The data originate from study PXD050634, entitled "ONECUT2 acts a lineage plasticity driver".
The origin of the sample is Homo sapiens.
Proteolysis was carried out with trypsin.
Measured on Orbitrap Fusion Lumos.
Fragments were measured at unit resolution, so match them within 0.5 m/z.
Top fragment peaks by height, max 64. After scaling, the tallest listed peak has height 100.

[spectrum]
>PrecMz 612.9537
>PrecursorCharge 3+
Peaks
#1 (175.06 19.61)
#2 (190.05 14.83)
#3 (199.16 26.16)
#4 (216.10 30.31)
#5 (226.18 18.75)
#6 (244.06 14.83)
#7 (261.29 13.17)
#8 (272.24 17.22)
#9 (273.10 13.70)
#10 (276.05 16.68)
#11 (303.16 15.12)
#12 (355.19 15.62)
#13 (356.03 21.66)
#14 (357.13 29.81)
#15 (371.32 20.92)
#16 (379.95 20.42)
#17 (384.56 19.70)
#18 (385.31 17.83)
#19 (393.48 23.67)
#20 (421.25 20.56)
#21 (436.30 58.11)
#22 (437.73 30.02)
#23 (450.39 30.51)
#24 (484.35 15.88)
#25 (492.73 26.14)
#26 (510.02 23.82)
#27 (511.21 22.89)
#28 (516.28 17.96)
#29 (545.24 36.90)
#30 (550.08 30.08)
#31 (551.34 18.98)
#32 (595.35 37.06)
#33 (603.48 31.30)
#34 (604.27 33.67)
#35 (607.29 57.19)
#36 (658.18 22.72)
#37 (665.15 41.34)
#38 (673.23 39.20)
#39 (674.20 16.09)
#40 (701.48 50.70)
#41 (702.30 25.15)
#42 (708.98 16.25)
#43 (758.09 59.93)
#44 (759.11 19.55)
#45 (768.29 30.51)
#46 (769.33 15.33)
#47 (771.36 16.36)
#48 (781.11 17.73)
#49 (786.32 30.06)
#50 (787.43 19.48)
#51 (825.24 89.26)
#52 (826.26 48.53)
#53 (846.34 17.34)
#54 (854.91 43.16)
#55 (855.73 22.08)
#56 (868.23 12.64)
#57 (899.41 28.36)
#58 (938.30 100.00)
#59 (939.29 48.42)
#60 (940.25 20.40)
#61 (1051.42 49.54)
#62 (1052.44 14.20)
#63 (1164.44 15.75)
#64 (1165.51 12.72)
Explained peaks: {"y3 +C(+57.02)NK": 421.25, "y4 +E": 550.08, "y5 +D": 665.15, "y6 +C(+57.02)": 825.24, "y7 +L": 938.30, "y8 +I": 1051.42, "y9 +L": 1164.44, "y13 3+": 551.34, "y14 2+ +G": 854.91, "b5": 545.24, "b6 +K": 673.23, "b7 +L": 786.32, "b8 +I": 899.41, "b8 2+": 450.39, "b12 2+": 708.98, "y2-NH3": 244.06, "b6 M+1": 674.20, "b7 M+1": 787.43, "y7 M+1": 939.29, "y8 M+1": 1052.44, "y9 M+1": 1165.51}
Sequences that fit:
* KGEDDKLILC(+57.02)DEC(+57.02)NK, very strong, 99%
PTMs: carbamidomethylation on C10 and carbamidomethylation on C13; Monoisotopic mass: 1835.8393 Da; Share of listed intensity explained: 40%; Protein match: Tyrosine-protein kinase BAZ1B (BAZ1B, Q9UIG0); Neutral mass: 1835.839 Da; Residues whose order the peaks leave open: E3-D5, C13-K15